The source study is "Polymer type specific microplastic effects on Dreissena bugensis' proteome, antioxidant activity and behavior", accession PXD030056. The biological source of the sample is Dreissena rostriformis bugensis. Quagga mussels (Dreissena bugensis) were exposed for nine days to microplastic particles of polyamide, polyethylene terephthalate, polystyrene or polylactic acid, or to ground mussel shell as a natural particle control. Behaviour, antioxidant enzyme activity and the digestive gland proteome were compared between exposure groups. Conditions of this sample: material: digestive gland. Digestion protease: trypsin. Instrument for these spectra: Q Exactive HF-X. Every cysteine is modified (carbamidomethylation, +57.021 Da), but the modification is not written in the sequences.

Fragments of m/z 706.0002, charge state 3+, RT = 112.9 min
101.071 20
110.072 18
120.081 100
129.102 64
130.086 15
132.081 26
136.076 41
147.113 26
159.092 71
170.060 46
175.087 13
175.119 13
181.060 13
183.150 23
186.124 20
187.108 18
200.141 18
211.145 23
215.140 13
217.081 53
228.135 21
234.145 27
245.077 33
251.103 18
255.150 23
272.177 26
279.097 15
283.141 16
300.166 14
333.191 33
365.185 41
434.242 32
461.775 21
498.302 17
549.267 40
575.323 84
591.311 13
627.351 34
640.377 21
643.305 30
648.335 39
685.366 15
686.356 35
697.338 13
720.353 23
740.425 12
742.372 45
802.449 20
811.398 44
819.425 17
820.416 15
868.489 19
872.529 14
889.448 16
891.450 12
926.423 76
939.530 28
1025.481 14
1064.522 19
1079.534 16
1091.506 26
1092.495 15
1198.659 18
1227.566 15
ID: DENGKVVFSDVDYVDTWK (firm, 99%)
PTMs: none | Chemical formula: C95H138N22O33 | Calculated mass: 2114.9797 Da | Matched intensity: 50% | Measured neutral mass: 2114.979 Da
Peak identities:
| m/z | ion |
|---|---|
| 120.081 | imm(F) |
| 129.102 | y1-H2O |
| 130.086 | y1-NH3 |
| 136.076 | imm(Y) |
| 147.113 | y1 |
| 159.092 | imm(W) |
| 186.124 | internal-GK |
| 217.081 | a2 |
| 245.077 | b2 |
| 251.103 | internal-DY-CO |
| 279.097 | internal-DY |
| 300.166 | internal-NGK |
| 333.191 | y2 |
| 434.242 | y3 |
| 549.267 | y4 |
| 643.305 | b6 |
| 648.335 | y5 |
| 742.372 | b7 |
| 811.398 | y6 |
| 889.448 | b8 |
| 926.423 | y7 |
| 1025.481 | y8 |
| 1091.506 | b10 |
| 1227.566 | y10 |